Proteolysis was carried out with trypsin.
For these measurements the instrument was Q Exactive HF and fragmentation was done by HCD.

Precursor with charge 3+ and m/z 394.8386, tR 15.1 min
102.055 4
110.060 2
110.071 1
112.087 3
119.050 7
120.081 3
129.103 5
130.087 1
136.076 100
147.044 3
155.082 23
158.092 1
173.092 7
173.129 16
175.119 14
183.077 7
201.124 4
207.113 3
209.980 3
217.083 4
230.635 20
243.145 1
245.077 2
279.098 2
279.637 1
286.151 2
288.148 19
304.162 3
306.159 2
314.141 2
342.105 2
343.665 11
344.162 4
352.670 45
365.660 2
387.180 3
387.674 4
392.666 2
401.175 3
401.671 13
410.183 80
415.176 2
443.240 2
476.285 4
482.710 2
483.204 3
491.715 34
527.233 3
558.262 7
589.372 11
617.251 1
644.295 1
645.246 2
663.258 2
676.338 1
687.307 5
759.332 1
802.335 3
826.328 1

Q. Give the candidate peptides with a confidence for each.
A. {"EAYDEDRER": "very high, 99%"}

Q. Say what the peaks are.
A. [(102.055, "a1"), (112.087, "imm. R-NH3"), (136.076, "imm. Y"), (158.092, "y1-NH3"), (173.092, "a2"), (175.119, "y1"), (183.077, "b2-H2O"), (217.083, "internal DE-CO"), (230.635, "y3^2"), (245.077, "internal DE"), (279.098, "internal YD"), (279.637, "y4-NH3^2"), (286.151, "y2-H2O"), (288.148, "y4^2"), (304.162, "y2"), (343.665, "y5-H2O^2"), (352.670, "y5^2"), (401.175, "y6-H2O^2"), (401.671, "y6-NH3^2"), (410.183, "y6^2"), (443.240, "y3-NH3"), (482.710, "y7-H2O^2"), (483.204, "y7-NH3^2"), (491.715, "y7^2"), (527.233, "y8^2"), (558.262, "y4-NH3"), (687.307, "y5-NH3"), (802.335, "y6-NH3")]

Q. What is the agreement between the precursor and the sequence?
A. Calculated m/z 394.8389 implies an error of -0.8 ppm.

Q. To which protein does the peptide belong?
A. Uncharacterized protein (CD630_15810, Q186D6), residues 32 to 40.